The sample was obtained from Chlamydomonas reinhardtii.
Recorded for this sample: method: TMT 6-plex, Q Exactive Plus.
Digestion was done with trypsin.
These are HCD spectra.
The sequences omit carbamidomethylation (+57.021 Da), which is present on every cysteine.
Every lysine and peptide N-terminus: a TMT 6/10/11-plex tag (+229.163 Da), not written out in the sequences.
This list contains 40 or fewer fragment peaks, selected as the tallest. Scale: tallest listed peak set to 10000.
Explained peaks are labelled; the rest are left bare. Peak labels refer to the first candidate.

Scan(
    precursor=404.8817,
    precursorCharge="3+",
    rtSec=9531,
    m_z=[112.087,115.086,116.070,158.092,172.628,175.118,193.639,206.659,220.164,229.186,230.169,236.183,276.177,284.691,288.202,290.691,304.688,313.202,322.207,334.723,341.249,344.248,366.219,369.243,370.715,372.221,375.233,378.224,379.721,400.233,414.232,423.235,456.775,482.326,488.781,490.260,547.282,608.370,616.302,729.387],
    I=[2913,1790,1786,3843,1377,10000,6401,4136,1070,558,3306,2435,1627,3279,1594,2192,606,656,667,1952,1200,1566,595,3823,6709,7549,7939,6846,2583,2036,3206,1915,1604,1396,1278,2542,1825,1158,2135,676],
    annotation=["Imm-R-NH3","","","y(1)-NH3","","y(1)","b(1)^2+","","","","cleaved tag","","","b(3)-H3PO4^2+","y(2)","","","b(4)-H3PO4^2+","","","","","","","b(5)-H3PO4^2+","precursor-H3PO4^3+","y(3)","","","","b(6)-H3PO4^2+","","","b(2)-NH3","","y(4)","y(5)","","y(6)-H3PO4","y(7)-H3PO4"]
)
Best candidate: RLS(ph)GDSLR
Match confidence: high, 99%
Calculated mass: 1211.6226 Da
Precursor error: +0.5 ppm
Share of listed intensity explained: 60%
Backbone bonds with an ion: 6 of 7
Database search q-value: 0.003
Protein: Protein kinase domain-containing protein (CHLRE_13g566450v5, A0A2K3CZC6)
Location: 264-271
Observed mass: 1211.623 Da
Order taken from the database: L2-S3